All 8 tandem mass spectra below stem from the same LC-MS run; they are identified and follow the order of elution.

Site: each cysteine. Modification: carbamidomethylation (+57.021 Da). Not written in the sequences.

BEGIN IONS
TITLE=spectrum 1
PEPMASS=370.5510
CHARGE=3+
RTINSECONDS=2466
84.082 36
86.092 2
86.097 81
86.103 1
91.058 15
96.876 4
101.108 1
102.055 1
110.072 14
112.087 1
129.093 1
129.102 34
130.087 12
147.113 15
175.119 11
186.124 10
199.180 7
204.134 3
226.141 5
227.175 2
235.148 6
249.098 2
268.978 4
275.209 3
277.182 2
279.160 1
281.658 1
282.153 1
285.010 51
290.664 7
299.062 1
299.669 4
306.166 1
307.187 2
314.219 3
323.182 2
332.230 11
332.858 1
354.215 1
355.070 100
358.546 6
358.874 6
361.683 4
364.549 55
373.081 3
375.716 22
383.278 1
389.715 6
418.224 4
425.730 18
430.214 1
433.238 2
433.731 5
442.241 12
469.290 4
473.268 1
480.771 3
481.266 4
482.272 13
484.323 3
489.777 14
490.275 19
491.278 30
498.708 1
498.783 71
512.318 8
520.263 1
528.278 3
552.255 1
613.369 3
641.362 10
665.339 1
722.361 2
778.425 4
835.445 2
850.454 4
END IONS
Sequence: ILREEHGKK
Certainty: 0.90
Modifications: none
Elemental formula: C48H84N16O14
Matched intensity: 61%
Bonds covered: 8 of 8
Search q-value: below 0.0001
Identified fragments: 84.082 (imm. K-NH3), 86.097 (imm. L/I), 101.108 (imm. K), 102.055 (imm. E), 110.072 (imm. H), 112.087 (imm. R-NH3), 129.102 (y1-H2O), 130.087 (y1-NH3), 147.113 (y1), 186.124 (internal GK), 199.180 (a2), 227.175 (b2), 235.148 (y4++), 275.209 (y2), 290.664 (y5-H2O++), 299.669 (y5++), 314.219 (y3-H2O), 323.182 (internal HGK), 332.230 (y3), 332.858 (y8+++), 364.549 (prec-H2O+++), 383.278 (b3), 389.715 (b6++), 418.224 (b7++), 433.238 (y7-H2O++), 433.731 (y7-NH3++), 442.241 (y7++), 469.290 (y4), 473.268 (b8-H2O++), 482.272 (b8++), 484.323 (a4), 489.777 (y8-H2O++), 490.275 (y8-NH3++), 498.783 (y8++), 512.318 (b4), 528.278 (internal LREE), 552.255 (internal REEH), 613.369 (a5), 641.362 (b5), 778.425 (b6), 835.445 (b7)

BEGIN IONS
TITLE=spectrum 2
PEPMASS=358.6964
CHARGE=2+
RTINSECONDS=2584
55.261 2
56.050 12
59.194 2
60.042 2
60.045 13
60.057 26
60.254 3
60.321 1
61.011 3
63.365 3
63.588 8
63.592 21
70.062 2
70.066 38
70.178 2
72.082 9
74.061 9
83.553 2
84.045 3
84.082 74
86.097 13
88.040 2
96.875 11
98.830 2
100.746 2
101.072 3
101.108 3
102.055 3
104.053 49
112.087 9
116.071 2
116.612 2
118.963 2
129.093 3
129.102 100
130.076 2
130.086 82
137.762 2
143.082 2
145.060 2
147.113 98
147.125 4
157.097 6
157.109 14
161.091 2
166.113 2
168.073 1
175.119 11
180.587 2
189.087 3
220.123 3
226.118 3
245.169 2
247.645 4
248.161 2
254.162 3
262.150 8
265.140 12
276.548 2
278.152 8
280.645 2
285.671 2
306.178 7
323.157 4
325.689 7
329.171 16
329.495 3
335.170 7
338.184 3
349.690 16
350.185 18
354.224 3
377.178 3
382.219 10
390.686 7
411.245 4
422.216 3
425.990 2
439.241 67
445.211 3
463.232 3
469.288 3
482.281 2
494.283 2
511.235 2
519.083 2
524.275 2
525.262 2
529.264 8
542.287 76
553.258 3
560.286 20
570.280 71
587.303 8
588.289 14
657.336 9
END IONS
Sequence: RPGAGMK
Certainty: 0.98
Modifications: none
Elemental formula: C29H53N11O8S
Matched intensity: 68%
Bonds covered: 5 of 6
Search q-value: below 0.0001
Identified fragments: 70.066 (imm. P), 84.082 (imm. K-NH3), 101.108 (imm. K), 104.053 (imm. M), 112.087 (imm. R-NH3), 129.102 (y1-H2O), 130.086 (y1-NH3), 147.113 (y1), 220.123 (b5++), 226.118 (internal PGA), 254.162 (b2), 278.152 (y2), 280.645 (y6++), 335.170 (y3), 349.690 (prec-H2O++), 350.185 (prec-NH3++), 354.224 (a4), 382.219 (b4), 411.245 (a5), 422.216 (b5-NH3), 439.241 (b5), 463.232 (y5), 542.287 (a6), 553.258 (b6-NH3), 560.286 (y6), 570.280 (b6)

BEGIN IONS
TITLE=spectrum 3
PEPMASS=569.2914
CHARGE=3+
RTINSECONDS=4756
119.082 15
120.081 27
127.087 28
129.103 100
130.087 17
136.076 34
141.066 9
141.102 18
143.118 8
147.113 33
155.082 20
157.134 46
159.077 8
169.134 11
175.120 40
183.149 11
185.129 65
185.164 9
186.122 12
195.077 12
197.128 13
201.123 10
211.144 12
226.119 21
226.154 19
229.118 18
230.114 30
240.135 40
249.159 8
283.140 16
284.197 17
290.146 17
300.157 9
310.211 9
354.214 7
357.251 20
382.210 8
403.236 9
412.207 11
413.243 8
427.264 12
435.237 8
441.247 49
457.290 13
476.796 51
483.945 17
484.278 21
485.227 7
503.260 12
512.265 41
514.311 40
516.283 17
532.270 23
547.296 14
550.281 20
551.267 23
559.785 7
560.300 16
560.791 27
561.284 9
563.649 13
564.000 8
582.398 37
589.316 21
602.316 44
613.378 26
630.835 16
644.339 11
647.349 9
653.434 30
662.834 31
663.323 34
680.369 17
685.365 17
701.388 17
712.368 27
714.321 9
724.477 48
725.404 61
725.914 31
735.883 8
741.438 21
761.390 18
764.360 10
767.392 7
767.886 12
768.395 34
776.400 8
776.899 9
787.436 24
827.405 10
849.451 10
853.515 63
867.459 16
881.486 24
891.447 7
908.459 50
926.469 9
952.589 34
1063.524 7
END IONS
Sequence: GPQVM[+15.9949]GGYLGKPEASAK
Certainty: 0.90
Modifications: oxidation on M5
Elemental formula: C74H120N20O24S
Matched intensity: 24%
Bonds covered: 8 of 16
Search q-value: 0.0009
Identified fragments: 127.087 (a2), 129.103 (y1-H2O), 130.087 (y1-NH3), 136.076 (imm. Y), 147.113 (y1), 155.082 (b2), 201.123 (y2-NH3), 283.140 (b3), 354.214 (a4), 382.210 (b4), 550.281 (y16+++), 589.316 (y12++), 602.316 (y6), 630.835 (y13-CH4SO++), 662.834 (y13++), 680.369 (y14-CH4SO++), 712.368 (y14++), 767.392 (y15-H2O++), 767.886 (y15-NH3++), 776.400 (y15++), 776.899 (y15++ 13C), 787.436 (y8)
Further peaks fit a co-eluting peptide: ALVEAAPKPIK (2+), giving 185.129 (b2), 284.197 (b3), 357.251 (y3), 413.243 (b4), 484.278 (b5), 582.398 (y5), 653.434 (y6), 724.477 (y7), 853.515 (y8), 952.589 (y9)

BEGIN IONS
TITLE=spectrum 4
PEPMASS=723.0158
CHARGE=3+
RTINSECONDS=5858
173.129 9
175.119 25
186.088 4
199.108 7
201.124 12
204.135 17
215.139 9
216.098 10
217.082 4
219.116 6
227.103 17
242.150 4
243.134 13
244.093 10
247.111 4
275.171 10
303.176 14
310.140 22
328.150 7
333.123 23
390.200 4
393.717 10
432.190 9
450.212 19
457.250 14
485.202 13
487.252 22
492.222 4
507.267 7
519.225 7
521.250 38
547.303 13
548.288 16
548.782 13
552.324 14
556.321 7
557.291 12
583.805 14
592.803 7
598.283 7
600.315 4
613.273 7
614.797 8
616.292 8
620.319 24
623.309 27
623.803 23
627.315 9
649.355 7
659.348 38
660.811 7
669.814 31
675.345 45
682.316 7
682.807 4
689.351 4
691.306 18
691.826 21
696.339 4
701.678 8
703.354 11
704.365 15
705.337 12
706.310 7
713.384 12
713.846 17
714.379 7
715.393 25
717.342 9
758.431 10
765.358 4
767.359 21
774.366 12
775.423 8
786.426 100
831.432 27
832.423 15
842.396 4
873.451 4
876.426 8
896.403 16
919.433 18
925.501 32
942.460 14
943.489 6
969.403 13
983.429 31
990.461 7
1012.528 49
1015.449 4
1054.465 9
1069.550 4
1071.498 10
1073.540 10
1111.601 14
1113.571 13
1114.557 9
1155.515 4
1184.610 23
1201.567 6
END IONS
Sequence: RPQAVYAPETASEM[+15.9949]VAM[+15.9949]QR
Certainty: 0.99
Modifications: oxidation on M14 and oxidation on M17
Elemental formula: C90H147N27O31S2
Matched intensity: 50%
Bonds covered: 13 of 18
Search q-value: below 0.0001
Identified fragments: 175.119 (y1), 199.108 (internal PE-CO), 217.082 (internal SE), 219.116 (internal M[+15.9949]V-CO), 227.103 (internal PE), 247.111 (internal M[+15.9949]V), 303.176 (y2), 310.140 (internal PET-H2O), 328.150 (internal PET), 393.717 (b7++), 450.212 (y3), 457.250 (y4-CH4SO), 492.222 (y8++), 519.225 (y9-NH3++), 521.250 (y4), 548.288 (b10-H2O++), 548.782 (b10-NH3++), 552.324 (b5), 556.321 (y5-CH4SO), 557.291 (b10++), 583.805 (b11-H2O++), 592.803 (b11++), 620.319 (y5), 627.315 (b12-H2O++), 682.807 (y12-NH3++), 691.306 (y12++), 701.678 (prec-CH4SO+++), 703.354 (y6-CH4SO), 715.393 (b6), 717.342 (prec-NH3+++), 758.431 (a7), 765.358 (b14-H2O++), 767.359 (y6), 774.366 (b14++), 786.426 (b7), 896.403 (y7), 919.433 (y8-CH4SO), 983.429 (y8), 1012.528 (b9), 1054.465 (y9), 1113.571 (b10), 1155.515 (y10), 1184.610 (b11)

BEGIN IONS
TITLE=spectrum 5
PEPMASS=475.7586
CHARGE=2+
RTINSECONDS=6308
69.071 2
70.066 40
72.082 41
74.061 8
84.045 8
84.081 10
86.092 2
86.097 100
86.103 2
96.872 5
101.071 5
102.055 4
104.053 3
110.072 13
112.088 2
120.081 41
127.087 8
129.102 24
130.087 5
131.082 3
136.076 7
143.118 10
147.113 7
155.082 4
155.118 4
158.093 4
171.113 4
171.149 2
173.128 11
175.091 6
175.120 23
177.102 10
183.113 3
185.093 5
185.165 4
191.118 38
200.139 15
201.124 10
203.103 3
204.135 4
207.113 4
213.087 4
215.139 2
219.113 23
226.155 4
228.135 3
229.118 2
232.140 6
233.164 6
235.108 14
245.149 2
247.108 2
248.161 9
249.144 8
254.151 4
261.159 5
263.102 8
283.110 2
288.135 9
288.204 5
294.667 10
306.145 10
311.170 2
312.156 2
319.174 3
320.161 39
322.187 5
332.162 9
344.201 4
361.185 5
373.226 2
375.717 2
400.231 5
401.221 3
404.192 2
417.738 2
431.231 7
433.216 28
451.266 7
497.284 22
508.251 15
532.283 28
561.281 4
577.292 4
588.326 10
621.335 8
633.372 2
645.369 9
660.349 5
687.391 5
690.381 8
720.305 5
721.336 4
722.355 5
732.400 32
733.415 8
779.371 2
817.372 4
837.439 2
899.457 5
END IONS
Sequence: AFSLVGNSR
Certainty: 0.98
Modifications: none
Elemental formula: C41H67N13O13
Matched intensity: 46%
Bonds covered: 5 of 8
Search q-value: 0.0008
Identified fragments: 72.082 (imm. V), 86.097 (imm. L/I), 112.088 (imm. R-NH3), 120.081 (imm. F), 158.093 (y1-NH3), 173.128 (internal SL-CO), 175.120 (y1), 183.113 (internal SL-H2O), 191.118 (a2), 201.124 (internal SL), 207.113 (internal FS-CO), 219.113 (b2), 235.108 (internal FS), 288.135 (b3-H2O), 306.145 (b3), 401.221 (b4-H2O), 431.231 (y8-H2O++), 433.216 (y4), 532.283 (y5), 645.369 (y6), 732.400 (y7)

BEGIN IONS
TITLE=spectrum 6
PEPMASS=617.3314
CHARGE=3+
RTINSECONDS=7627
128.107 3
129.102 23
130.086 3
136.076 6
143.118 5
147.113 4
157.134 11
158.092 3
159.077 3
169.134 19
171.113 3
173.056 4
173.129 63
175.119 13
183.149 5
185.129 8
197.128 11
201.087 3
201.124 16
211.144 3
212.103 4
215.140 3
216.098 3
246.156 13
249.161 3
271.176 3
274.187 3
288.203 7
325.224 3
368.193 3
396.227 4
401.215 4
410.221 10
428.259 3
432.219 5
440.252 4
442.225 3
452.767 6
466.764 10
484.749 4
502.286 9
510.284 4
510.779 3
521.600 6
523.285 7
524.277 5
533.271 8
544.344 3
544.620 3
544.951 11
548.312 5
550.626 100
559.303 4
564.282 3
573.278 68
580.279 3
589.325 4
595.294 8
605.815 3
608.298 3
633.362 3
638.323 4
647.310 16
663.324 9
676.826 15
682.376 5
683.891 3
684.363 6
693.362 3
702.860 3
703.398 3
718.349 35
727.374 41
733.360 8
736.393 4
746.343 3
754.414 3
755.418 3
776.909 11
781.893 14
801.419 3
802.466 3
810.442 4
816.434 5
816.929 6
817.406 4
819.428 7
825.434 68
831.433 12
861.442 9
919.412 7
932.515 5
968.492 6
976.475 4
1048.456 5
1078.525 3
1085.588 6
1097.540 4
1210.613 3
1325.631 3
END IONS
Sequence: SIPVKDIEHLANTGEAR
Certainty: 0.99
Modifications: none
Elemental formula: C79H132N24O27
Matched intensity: 50%
Bonds covered: 14 of 16
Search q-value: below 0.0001
Identified fragments: 158.092 (y1-NH3), 173.129 (a2), 175.119 (y1), 201.124 (b2), 246.156 (y2), 325.224 (internal PVK), 432.219 (y4), 440.252 (internal PVKD), 484.749 (y9++), 510.284 (b9++), 533.271 (y5), 550.626 (y15+++), 605.815 (y11++), 647.310 (y6), 663.324 (y12++), 682.376 (internal PVKDIE), 718.349 (y7), 727.374 (y13++), 776.909 (y14++), 816.434 (y15-H2O++), 816.929 (y15-NH3++), 825.434 (y15++), 831.433 (y8), 968.492 (y9), 1097.540 (y10), 1210.613 (y11)

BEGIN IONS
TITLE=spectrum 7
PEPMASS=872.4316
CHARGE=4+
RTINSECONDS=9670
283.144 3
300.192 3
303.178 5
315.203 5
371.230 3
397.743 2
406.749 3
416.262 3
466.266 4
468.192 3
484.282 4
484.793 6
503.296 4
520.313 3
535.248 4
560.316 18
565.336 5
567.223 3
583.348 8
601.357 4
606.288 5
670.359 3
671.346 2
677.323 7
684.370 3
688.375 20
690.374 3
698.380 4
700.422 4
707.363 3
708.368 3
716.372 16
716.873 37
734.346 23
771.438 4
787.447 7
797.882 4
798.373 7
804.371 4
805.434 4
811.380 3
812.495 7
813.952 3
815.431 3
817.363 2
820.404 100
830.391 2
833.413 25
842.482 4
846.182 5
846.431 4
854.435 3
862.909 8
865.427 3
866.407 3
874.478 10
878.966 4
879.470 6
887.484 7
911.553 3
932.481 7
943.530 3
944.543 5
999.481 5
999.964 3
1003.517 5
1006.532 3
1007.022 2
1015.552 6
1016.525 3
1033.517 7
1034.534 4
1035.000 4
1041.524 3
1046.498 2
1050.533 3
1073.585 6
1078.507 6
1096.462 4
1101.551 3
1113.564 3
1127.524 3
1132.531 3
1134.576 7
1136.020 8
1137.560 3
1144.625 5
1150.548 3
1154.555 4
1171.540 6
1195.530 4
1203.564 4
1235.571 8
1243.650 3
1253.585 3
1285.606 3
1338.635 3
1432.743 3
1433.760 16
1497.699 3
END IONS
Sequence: [+42.0106]-M[+15.9949]KSVITTVVGAADSASRFPSASDM[+15.9949]ESVQGSIQR
Certainty: 0.90
Not ruled out: M[+15.9949]K[+42.0106]SVITTVVGAADSASRFPSASDM[+15.9949]ESVQGSIQR, 0.05
The site of the modification is ambiguous.
Modifications: acetylation on the N-terminus, oxidation on M1 and oxidation on M24
Elemental formula: C144H240N42O54S2
Matched intensity: 19%
Bonds covered: 16 of 32
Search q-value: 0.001
Identified fragments (first sequence): 303.178 (y2), 416.262 (y3), 503.296 (y4), 560.316 (y5), 670.359 (y6-H2O), 671.346 (y6-NH3), 688.375 (y6), 787.447 (y7), 804.371 (y15++), 874.478 (y8), 999.481 (y18++), 1003.517 (y9), 1035.000 (y19++), 1078.507 (y20++), 1136.020 (y21++), 1150.548 (y10), 1171.540 (y22++), 1203.564 (y24-CH4SO++), 1235.571 (y24++)

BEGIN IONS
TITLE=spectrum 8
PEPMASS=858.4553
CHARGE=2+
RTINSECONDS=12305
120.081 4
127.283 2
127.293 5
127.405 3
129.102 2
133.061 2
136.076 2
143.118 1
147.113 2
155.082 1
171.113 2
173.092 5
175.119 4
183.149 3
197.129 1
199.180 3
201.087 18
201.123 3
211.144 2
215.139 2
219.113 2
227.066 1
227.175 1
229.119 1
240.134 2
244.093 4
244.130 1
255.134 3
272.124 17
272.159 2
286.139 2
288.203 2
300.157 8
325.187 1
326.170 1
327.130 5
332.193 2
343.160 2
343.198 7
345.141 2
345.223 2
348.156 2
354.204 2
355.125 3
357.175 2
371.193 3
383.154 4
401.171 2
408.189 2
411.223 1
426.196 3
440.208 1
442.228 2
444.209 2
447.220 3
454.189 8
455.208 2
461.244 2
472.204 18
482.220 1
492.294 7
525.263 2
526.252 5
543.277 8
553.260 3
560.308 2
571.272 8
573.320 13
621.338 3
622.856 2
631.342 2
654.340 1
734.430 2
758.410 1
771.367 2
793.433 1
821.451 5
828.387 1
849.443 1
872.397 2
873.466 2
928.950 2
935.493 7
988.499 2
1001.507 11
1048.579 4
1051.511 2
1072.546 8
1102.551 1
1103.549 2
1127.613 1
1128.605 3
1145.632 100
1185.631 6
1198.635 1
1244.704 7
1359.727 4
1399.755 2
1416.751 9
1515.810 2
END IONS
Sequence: AEVGDVPLNSLEGFIR
Certainty: 0.99
Modifications: none
Elemental formula: C76H122N20O25
Matched intensity: 66%
Bonds covered: 12 of 15
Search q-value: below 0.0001
Identified fragments: 120.081 (imm. F), 173.092 (a2), 175.119 (y1), 183.149 (internal PL-CO), 197.129 (internal VP), 201.087 (b2), 201.123 (internal SL), 211.144 (internal PL), 229.119 (internal EV), 272.124 (internal VGD), 272.159 (a3), 286.139 (internal EVG), 288.203 (y2), 300.157 (b3), 325.187 (internal PLN), 357.175 (b4), 371.193 (internal VGDV), 444.209 (a5), 454.189 (b5-H2O), 472.204 (b5), 492.294 (y4), 543.277 (a6), 553.260 (b6-H2O), 571.272 (b6), 573.320 (y10++), 621.338 (y5), 622.856 (y11++), 758.410 (y14++), 821.451 (y7), 849.443 (prec-H2O++), 935.493 (y8), 1048.579 (y9), 1127.613 (y10-H2O), 1128.605 (y10-NH3), 1145.632 (y10), 1244.704 (y11), 1359.727 (y12), 1416.751 (y13), 1515.810 (y14)

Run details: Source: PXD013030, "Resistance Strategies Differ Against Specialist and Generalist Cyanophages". The sample: organism: Synechococcus; treatment: cyanophage infection. Proteolytic enzyme: trypsin. Mass spectrometer: Q Exactive. Fragmentation method: HCD.